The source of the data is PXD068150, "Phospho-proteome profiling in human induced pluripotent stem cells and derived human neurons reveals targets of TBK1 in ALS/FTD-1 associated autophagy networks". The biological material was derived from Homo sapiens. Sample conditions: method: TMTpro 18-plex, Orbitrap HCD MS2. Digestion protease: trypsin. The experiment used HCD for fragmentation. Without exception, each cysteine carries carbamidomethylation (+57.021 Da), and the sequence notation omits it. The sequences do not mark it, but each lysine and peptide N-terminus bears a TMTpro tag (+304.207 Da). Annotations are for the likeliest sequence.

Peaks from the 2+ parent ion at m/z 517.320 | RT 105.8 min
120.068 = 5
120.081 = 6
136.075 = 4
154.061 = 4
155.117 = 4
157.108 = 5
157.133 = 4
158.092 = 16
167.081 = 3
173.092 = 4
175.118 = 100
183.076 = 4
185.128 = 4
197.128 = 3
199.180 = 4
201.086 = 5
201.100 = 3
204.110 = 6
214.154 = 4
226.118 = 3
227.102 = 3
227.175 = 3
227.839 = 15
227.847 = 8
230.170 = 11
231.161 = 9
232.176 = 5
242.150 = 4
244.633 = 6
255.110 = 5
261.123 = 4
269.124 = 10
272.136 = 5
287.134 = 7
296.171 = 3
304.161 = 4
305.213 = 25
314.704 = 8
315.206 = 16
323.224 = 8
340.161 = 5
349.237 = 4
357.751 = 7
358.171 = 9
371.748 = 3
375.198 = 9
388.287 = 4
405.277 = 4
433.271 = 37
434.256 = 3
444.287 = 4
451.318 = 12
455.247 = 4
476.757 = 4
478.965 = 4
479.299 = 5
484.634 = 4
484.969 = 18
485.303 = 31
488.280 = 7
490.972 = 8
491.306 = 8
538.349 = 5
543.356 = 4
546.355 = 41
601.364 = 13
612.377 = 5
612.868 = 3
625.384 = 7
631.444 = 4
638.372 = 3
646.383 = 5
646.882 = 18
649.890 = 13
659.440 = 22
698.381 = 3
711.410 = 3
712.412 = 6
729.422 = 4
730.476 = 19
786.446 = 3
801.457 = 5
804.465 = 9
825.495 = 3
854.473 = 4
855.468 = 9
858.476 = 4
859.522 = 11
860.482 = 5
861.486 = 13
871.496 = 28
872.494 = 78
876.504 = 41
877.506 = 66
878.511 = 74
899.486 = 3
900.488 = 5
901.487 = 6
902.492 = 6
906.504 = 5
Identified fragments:
175.118,y1 +R
304.161,y2 +E
375.198,y3 +A
488.280,y4 +L
601.364,y5 +L
433.271,b2 +GA
546.355,b3 +L
659.440,b4 +L
730.476,b5 +A
859.522,b6 +E
157.108,y1-H2O
158.092,y1-NH3
287.134,y2-NH3
358.171,y3-NH3
405.277,a2
631.444,a4
305.213,cleaved tag
Putative peptide: GALLAER
Certainty: 0.70
Other contenders: something else - 0.30
Neutral mass: 1032.625 Da